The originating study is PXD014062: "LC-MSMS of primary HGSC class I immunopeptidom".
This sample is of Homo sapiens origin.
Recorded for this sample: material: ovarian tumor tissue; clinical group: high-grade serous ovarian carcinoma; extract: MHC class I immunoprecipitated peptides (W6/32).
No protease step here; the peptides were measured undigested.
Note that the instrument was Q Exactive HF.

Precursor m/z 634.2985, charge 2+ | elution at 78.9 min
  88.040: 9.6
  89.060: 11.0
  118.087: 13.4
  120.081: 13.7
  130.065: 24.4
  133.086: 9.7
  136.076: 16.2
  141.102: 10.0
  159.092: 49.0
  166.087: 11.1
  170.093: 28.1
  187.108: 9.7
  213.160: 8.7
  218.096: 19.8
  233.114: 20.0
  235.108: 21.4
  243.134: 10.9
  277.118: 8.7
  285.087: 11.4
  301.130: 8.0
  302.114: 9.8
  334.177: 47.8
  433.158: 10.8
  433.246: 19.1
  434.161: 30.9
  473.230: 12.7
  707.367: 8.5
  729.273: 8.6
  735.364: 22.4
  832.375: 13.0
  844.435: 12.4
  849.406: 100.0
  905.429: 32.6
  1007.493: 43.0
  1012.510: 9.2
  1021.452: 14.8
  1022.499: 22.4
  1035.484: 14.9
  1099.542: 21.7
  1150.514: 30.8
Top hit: NMARVYNWDV (very strong)
Monoisotopic mass: 1266.5815 Da
Error: +0.7 ppm
Backbone bonds with an ion: 6 of 9
Protein match: Prefoldin subunit 3 (VBP1, P61758)
Residues: 175-184
Measured neutral mass: 1266.582 Da
Order not fixed by the main ion series: N1-M2, A3-R4, V5-Y6
Interpreted peaks:
  88.040: 9.6 [imm. D]
  89.060: 11.0 [?]
  118.087: 13.4 [y(1)]
  120.081: 13.7 [?]
  130.065: 24.4 [?]
  133.086: 9.7 [?]
  136.076: 16.2 [imm. Y]
  141.102: 10.0 [?]
  159.092: 49.0 [imm. W]
  166.087: 11.1 [?]
  170.093: 28.1 [?]
  187.108: 9.7 [?]
  213.160: 8.7 [?]
  218.096: 19.8 [a(2)]
  233.114: 20.0 [y(2)]
  235.108: 21.4 [?]
  243.134: 10.9 [?]
  277.118: 8.7 [?]
  285.087: 11.4 [?]
  301.130: 8.0 [internal NW]
  302.114: 9.8 [internal WD]
  334.177: 47.8 [?]
  433.158: 10.8 [?]
  433.246: 19.1 [?]
  434.161: 30.9 [?]
  473.230: 12.7 [b(4)]
  707.367: 8.5 [a(6)]
  729.273: 8.6 [?]
  735.364: 22.4 [b(6)]
  832.375: 13.0 [b(7)-NH3]
  844.435: 12.4 [?]
  849.406: 100.0 [b(7)]
  905.429: 32.6 [?]
  1007.493: 43.0 [a(8)]
  1012.510: 9.2 [?]
  1021.452: 14.8 [?]
  1022.499: 22.4 [y(8)]
  1035.484: 14.9 [b(8)]
  1099.542: 21.7 [?]
  1150.514: 30.8 [b(9)]